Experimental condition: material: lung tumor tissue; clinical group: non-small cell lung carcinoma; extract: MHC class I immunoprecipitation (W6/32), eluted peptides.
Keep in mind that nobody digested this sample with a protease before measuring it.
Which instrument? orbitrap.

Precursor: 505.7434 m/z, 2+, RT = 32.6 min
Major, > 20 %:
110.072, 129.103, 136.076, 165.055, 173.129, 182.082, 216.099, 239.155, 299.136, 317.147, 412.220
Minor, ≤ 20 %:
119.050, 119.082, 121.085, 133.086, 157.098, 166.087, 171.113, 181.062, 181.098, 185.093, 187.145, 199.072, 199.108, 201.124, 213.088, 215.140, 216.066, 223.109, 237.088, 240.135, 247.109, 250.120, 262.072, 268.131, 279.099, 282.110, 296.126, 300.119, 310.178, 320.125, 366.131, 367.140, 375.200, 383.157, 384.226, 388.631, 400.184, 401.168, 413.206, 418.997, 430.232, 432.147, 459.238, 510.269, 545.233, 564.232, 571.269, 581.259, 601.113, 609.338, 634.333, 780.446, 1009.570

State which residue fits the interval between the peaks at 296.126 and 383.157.
They sit 87.031 apart, and that matches serine (S) (residue mass 87.032).

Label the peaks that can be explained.
182.082 (y1 +Y); 296.126 (y2 +N); 383.157 (y3 +S); 581.259 (y5 +PT); 216.099 (b2 +SQ); 317.147 (b3 +T); 430.232 (b4 +L); 279.099 (y2-NH3); 366.131 (y3-NH3); 564.232 (y5-NH3); 199.072 (b2-NH3); 299.136 (b3-H2O); 300.119 (b3-NH3); 412.220 (b4-H2O); 413.206 (b4-NH3); 171.113 (int. PT-CO); 181.098 (int. PT-H2O); 187.145 (int. TL-CO); 199.108 (int. PT); 215.140 (int. TL); 400.184 (int. PTSN); 136.076 (immonium Y)

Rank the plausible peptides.
SQTLPTSNY, 0.99

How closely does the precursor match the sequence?
From the calculated m/z, 505.7431, an error of +0.6 ppm follows.

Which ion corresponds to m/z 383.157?
Peak m/z 383.157 -> y3: the last 3 residues (SNY), charge 1+.